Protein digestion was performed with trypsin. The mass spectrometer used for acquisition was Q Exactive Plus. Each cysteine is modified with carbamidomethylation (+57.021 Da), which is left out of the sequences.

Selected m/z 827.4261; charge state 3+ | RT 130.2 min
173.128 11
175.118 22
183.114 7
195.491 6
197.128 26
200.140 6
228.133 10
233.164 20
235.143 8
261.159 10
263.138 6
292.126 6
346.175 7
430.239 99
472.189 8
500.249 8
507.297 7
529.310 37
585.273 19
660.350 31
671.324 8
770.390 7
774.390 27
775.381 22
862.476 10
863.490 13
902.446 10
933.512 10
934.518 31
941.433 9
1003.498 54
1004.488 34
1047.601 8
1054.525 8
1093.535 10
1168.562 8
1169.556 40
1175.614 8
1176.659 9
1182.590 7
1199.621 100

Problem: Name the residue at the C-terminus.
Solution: R = arginine.

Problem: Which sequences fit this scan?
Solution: LFSSTYQNINIPVTQNMVPSAR (prob. 99%)

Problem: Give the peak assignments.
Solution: y11 (1199.621); y4 (430.239); y9 (1003.498); y5 (529.310); y6 (660.350); y7 (774.390); internal-PV (197.128); y1 (175.118); a2 (233.164); b2 (261.159); internal-NI (228.133); y8 (902.446); b8 (941.433); b10 (1168.562); b9 (1054.525); y11-NH3 (1182.590); internal-NI-CO (200.140); internal-YQ (292.126)

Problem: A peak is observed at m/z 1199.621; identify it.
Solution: Peak at m/z 1199.621, assigned y11: the last 11 residues (PVTQNMVPSAR), charge 1+.

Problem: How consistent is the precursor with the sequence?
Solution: Calc. m/z 827.4249, error +1.4 ppm.